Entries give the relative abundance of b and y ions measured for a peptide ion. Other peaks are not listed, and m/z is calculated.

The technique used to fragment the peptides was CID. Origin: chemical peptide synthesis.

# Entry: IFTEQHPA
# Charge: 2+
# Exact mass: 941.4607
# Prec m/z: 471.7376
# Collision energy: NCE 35
187.108(8.0%) y2
261.160(34.0%) b2
324.167(4.0%) y3
341.661(4.0%) y6²⁺
362.207(6.0%) b3
415.196(6.0%) y7²⁺
427.214(2.0%) b7²⁺
452.225(8.0%) y4
581.268(8.0%) y5
682.315(100.0%) y6
756.367(4.0%) b6
829.384(6.0%) y7

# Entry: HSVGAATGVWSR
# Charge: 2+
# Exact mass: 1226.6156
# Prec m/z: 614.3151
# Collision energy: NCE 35
175.119(5.0%) y1
225.098(35.0%) b2
324.167(12.5%) b3
341.169(5.0%) b8²⁺
381.188(5.0%) b4
424.225(7.5%) y8²⁺
448.230(10.0%) y3
452.225(12.5%) b5
452.735(7.5%) y9²⁺
483.743(5.0%) b10²⁺
523.262(15.0%) b6
527.259(10.0%) b11²⁺
545.786(5.0%) y11²⁺
547.299(5.0%) y4
604.320(12.5%) y5
624.310(5.0%) b7
681.331(2.5%) b8
705.368(27.5%) y6
776.405(30.0%) y7
780.400(10.0%) b9
847.442(15.0%) y8
904.464(80.0%) y9
966.479(5.0%) b10
1003.532(100.0%) y10
1053.511(5.0%) b11
1090.564(45.0%) y11

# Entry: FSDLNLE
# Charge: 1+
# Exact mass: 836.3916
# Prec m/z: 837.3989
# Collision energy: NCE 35
350.135(5.0%) b3
375.187(9.0%) y3
463.219(9.0%) b4
488.271(6.0%) y4
577.262(37.0%) b5
603.298(5.0%) y5
690.330(100.0%) y6

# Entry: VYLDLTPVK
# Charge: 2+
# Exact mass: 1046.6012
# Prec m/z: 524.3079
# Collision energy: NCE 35
263.139(36.0%) b2
343.234(9.0%) y3
376.223(9.0%) b3
393.242(2.0%) y7²⁺
444.282(16.0%) y4
474.774(2.0%) y8²⁺
491.250(6.0%) b4
557.366(6.0%) y5
604.334(9.0%) b5
672.393(26.0%) y6
705.382(5.0%) b6
785.477(100.0%) y7
901.503(2.0%) b8
948.540(5.0%) y8

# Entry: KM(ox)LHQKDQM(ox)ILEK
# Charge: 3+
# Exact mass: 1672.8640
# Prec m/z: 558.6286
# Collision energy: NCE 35
276.155(11.1%) y2
389.222(11.1%) b3
391.721(22.2%) b6²⁺
449.234(16.7%) b7²⁺
510.773(33.3%) y8²⁺
513.263(5.6%) b8²⁺
526.281(44.4%) b4
574.803(11.1%) y9²⁺
643.332(27.8%) y10²⁺
654.339(11.1%) b5
699.874(61.1%) y11²⁺
764.387(55.6%) b12²⁺
773.392(100.0%) y12²⁺
777.417(16.7%) y6
892.444(22.2%) y7

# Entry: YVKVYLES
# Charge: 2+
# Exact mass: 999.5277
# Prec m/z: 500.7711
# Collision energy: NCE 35
235.092(40.0%) y2
263.139(28.0%) b2
348.177(5.0%) y3
369.705(4.0%) y6²⁺
383.729(7.0%) b6²⁺
391.234(5.0%) b3
419.239(2.0%) y7²⁺
448.250(100.0%) b7²⁺
490.302(7.0%) b4
511.240(3.0%) y4
610.308(4.0%) y5
653.366(11.0%) b5
738.403(60.0%) y6
766.450(27.0%) b6
837.472(3.0%) y7
895.492(35.0%) b7

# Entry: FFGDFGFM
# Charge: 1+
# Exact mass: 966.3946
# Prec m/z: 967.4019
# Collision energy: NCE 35
295.144(2.0%) b2
352.166(7.0%) b3
354.148(10.0%) y3
467.193(12.0%) b4
501.217(9.0%) y4
614.261(26.0%) b5
616.244(4.0%) y5
671.282(23.0%) b6
673.265(22.0%) y6
818.351(100.0%) b7
820.333(5.0%) y7

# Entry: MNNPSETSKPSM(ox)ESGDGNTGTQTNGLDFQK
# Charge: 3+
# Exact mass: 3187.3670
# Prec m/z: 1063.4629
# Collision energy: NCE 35
354.190(1.7%) y6²⁺
360.134(11.7%) b3
422.240(16.7%) y3
457.186(3.3%) b4
495.221(3.3%) b9²⁺
525.764(3.3%) y9²⁺
537.267(31.7%) y4
543.748(3.3%) b10²⁺
544.218(6.7%) b5
650.351(6.7%) y5
655.323(10.0%) y12²⁺
673.261(15.0%) b6
707.372(33.3%) y6
712.344(5.0%) y13²⁺
725.303(5.0%) b13²⁺
740.855(13.3%) y14²⁺
768.819(5.0%) b14²⁺
774.309(16.7%) b7
797.330(1.7%) b15²⁺
798.368(5.0%) y15²⁺
821.415(40.0%) y7
826.879(10.0%) y16²⁺
854.843(15.0%) b16²⁺
861.341(18.3%) b8
870.395(16.7%) y17²⁺
922.463(53.3%) y8
934.917(18.3%) y18²⁺
940.375(88.3%) b18²⁺
989.436(63.3%) b9
990.899(51.7%) b19²⁺
1008.434(13.3%) y19²⁺
1019.410(26.7%) b20²⁺
1050.521(11.7%) y9
1051.950(76.7%) y20²⁺
1100.477(100.0%) y21²⁺
1133.963(13.3%) b22²⁺
1151.569(18.3%) y10
1164.524(15.0%) y22²⁺
1173.521(10.0%) b11
1184.487(10.0%) b23²⁺
1208.040(10.0%) y23²⁺
1208.591(76.7%) y11
1241.508(23.3%) b24²⁺
1258.564(55.0%) y24²⁺
1270.019(5.0%) b25²⁺
1309.638(28.3%) y12
1320.556(8.3%) b12
1323.085(18.3%) y25²⁺
1326.561(6.7%) b26²⁺
1366.601(11.7%) y26²⁺
1384.074(31.7%) b27²⁺
1415.128(18.3%) y27²⁺
1423.681(3.3%) y13
1449.599(13.3%) b13
1457.609(11.7%) b28²⁺
1480.703(20.0%) y14
1521.638(18.3%) b29²⁺
1529.171(6.7%) y29²⁺
1536.630(18.3%) b14
1593.652(6.7%) b15
1595.730(6.7%) y15
1652.751(5.0%) y16
1708.679(6.7%) b16
1739.783(3.3%) y17
1765.700(3.3%) b17
1879.743(5.0%) b18

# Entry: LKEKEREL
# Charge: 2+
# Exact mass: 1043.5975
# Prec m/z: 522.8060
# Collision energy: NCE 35
242.186(22.1%) b2
371.229(13.7%) b3
392.737(6.3%) b6²⁺
402.217(6.3%) y6²⁺
417.246(15.8%) y3
457.259(33.7%) b7²⁺
466.264(100.0%) y7²⁺
499.324(16.8%) b4
546.288(27.4%) y4
628.366(5.3%) b5
674.383(33.7%) y5
784.468(3.2%) b6
803.426(88.4%) y6
931.521(2.1%) y7